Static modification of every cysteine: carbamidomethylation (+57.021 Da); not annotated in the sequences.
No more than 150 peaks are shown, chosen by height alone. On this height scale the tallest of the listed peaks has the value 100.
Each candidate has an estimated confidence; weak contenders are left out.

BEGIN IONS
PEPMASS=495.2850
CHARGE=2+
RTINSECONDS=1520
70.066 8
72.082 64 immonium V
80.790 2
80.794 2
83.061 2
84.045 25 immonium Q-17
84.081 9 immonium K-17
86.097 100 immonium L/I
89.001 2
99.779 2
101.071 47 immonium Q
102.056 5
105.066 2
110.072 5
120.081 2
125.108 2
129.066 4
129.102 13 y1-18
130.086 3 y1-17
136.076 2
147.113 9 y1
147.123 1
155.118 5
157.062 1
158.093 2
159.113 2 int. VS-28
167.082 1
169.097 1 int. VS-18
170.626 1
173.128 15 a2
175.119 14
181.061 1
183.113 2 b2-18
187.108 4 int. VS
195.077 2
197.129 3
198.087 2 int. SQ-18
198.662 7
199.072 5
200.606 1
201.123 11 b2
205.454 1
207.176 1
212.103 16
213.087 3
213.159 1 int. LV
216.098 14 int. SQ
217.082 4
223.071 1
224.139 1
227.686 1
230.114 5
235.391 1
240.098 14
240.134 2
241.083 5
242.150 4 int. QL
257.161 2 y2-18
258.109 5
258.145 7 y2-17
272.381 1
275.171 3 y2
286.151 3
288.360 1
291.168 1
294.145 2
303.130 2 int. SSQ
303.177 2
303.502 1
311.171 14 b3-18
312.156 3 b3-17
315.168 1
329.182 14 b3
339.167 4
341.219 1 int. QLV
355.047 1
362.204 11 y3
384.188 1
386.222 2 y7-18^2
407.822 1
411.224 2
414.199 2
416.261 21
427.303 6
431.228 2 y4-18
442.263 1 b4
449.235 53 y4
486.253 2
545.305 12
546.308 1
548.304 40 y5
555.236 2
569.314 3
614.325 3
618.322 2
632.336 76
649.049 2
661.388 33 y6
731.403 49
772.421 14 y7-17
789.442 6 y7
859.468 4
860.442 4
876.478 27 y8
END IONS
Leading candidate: LSQLVSSQK
Probability correct: 99%
Modified residues: none | Molecular formula: C42H76N12O15 | Calculated mass: 988.5553 Da | Cleavages seen: 8 of 8 | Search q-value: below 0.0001 | Protein: LTD domain-containing protein (A0A5K4FB57) | Measured neutral mass: 988.555 Da | Order not shown by the fragments: none

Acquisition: Species of origin: Schistosoma mansoni. Proteolytic enzyme: trypsin.